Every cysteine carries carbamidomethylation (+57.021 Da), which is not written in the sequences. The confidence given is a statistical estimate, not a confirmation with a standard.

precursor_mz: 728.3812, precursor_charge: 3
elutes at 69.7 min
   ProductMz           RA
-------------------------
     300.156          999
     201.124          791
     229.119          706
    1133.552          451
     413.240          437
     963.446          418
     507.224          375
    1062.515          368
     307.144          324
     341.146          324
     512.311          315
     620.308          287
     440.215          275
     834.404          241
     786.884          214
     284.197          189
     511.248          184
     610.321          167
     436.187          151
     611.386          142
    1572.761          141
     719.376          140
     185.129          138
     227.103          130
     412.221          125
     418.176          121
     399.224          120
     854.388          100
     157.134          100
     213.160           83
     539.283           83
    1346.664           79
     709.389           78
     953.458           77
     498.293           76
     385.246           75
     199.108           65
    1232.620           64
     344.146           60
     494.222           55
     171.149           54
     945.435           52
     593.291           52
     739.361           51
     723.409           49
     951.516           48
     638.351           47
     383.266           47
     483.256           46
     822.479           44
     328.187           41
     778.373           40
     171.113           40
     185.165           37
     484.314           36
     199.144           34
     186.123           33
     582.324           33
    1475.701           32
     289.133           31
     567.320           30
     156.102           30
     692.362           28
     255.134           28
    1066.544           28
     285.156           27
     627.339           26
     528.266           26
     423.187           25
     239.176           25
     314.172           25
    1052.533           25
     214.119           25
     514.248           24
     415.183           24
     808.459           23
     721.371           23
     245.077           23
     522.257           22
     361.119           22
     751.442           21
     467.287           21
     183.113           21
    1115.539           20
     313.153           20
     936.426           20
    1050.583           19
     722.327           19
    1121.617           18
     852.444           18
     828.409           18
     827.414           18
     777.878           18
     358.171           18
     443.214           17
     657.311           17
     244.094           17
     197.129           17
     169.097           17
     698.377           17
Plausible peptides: {"DIAIVVPENVAVEDVLAECK": 0.99}
PTMs: only the fixed ones; Molecular formula: C95H159N23O33S; Precursor error: +1.2 ppm; Cleavages seen: 17 of 19; Order taken from the database: D1-I2, C19-K20
Assigned peaks: 157.134 int IA-CO | 171.113 int VA | 171.149 int VV-CO | 185.129 int IA | 185.165 int IV-CO | 186.123 int NV-CO | 197.129 int VP | 199.108 int PE-CO | 199.144 int VV | 201.124 a2 | 213.160 int IV | 214.119 int NV | 227.103 int PE | 229.119 b2 | 244.094 int EN | 245.077 int ED | 284.197 int AIV | 285.156 int NVA | 289.133 y2-H2O | 300.156 b3 | 307.144 y2 | 314.172 int LAE | 328.187 int DVL | 341.146 int PEN | 344.146 int VED | 361.119 int AEC | 383.266 int AIVV | 385.246 a4 | 399.224 int VAVE | 413.240 b4 | 415.183 int AVED | 418.176 y3-H2O | 436.187 y3 | 440.215 int VPEN | 443.214 int VEDV | 484.314 a5 | 507.224 y4 | 511.248 int PENVA | 512.311 b5 | 610.321 int PENVAV | 620.308 y5 | 719.376 y6 | 777.878 y14-H2O^2 | 778.373 y14-NH3^2 | 786.884 y14^2 | 827.414 y15-H2O^2 | 834.404 y7 | 945.435 y8-H2O | 951.516 b9 | 963.446 y8 | 1050.583 b10 | 1062.515 y9 | 1115.539 y10-H2O | 1121.617 b11 | 1133.552 y10 | 1232.620 y11 | 1346.664 y12 | 1475.701 y13 | 1572.761 y14

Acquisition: Source species: Photorhabdus laumondii. Enzyme used for proteolysis: trypsin. Data acquired on Q Exactive.